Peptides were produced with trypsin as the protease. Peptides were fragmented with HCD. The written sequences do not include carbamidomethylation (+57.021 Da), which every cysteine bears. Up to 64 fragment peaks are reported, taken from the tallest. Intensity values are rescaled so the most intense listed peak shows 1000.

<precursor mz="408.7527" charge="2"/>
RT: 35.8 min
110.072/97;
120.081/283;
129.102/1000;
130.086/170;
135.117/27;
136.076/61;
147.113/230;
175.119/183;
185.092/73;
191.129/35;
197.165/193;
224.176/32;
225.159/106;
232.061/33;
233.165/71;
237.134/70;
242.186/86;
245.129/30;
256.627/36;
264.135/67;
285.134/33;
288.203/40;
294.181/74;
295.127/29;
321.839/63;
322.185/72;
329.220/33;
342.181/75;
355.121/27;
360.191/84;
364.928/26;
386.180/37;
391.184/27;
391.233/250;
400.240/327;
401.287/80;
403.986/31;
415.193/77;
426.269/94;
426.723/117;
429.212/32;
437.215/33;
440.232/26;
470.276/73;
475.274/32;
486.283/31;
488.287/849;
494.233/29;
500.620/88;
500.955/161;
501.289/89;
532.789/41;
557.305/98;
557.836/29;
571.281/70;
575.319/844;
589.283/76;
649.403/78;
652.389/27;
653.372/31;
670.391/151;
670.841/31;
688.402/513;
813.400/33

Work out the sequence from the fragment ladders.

At charge 2+, a precursor m/z of 408.7527 gives a neutral mass of 815.491 Da.

y series, read from the C-terminus, beginning at water plus a proton (19.018):
y1 147.113: +128.095 = K
y2 294.181: +147.068 = F
y3 391.233: +97.052 = P
y4 488.287: +97.054 = P
y5 575.319: +87.032 = S
y6 688.402: +113.083 = L/I
Intact peptide (MH+) less the final y ion: 128.10 = K

The b series is read from the N-terminus and starts from a proton (1.007):
b2 242.186: +241.179 = perhaps K + L/I (order unknown)
b3 329.220: +87.034 = S
b4 426.269: +97.049 = P
b6 670.391: +244.122 = perhaps F + P, or L/I + M (order unknown)
Final b -> MH+ less water: 128.10 = K

The sequence assigned to this spectrum is KLSPPFK, and its computed mass is 815.491 Da. Note that the steps do not separate L from I.

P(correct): 99%
What each peak is:
imm(F)	120.08
y1-H2O	129.10
y1-NH3	130.09
y1	147.11
internal SP	185.09
b2-H2O	224.18
b2-NH3	225.16
b2	242.19
internal PF	245.13
y2	294.18
b3	329.22
internal PPF	342.18
y3	391.23
precursor-NH3 2+	400.24
b4	426.27
internal SPPF	429.21
y4-H2O	470.28
y4	488.29
y5-H2O	557.31
y5	575.32
b6-H2O	652.39
b6-NH3	653.37
b6	670.39
y6	688.40